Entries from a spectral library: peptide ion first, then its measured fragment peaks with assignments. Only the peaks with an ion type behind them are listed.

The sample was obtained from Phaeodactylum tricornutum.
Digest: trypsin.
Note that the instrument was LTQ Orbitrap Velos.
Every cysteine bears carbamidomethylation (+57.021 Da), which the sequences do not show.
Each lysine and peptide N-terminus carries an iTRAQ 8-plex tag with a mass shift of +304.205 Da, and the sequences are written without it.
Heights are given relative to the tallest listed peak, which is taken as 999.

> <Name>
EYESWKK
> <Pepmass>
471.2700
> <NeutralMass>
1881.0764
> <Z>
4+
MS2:
102.055 [132] "imm(E)"
136.076 [310] "imm(Y)"
159.092 [320] "imm(W)"
305.210 [201] "whole tag"
434.252 [398] "b1"
442.310 [686] "y2++"
451.315 [999] "y1"
466.770 [140] "parent-H2O++++"
467.014 [42] "parent-NH3++++"
535.349 [265] "y3++"
578.865 [588] "y4++"
597.318 [264] "b2"
634.387 [84] "y5-H2O++"
643.387 [124] "y5++"
726.359 [165] "b3"
795.378 [118] "b4-H2O"
813.390 [222] "b4"
END
Est. probability: 90%

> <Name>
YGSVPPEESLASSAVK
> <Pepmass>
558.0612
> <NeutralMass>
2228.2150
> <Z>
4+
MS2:
102.055 [24] "imm(E)"
136.076 [46] "imm(Y)"
159.076 [28] "internal AS"
201.123 [26] "internal SL"
227.103 [35] "internal PE"
275.695 [114] "y2++"
305.209 [85] "whole tag"
451.315 [999] "y1"
453.196 [73] "internal PPEE"
468.274 [66] "b1"
525.295 [58] "b2"
540.231 [36] "internal PPEES"
550.383 [448] "y2"
584.328 [30] "a3"
594.315 [254] "b3-H2O"
612.326 [419] "b3"
621.419 [108] "y3"
653.312 [81] "internal PPEESL"
683.401 [100] "a4"
693.383 [182] "b4-H2O"
708.454 [62] "y4"
711.394 [658] "b4"
751.411 [24] "y12-NH3++"
759.918 [467] "y12++"
795.487 [83] "y5"
866.523 [59] "y6"
END
Est. probability: 99%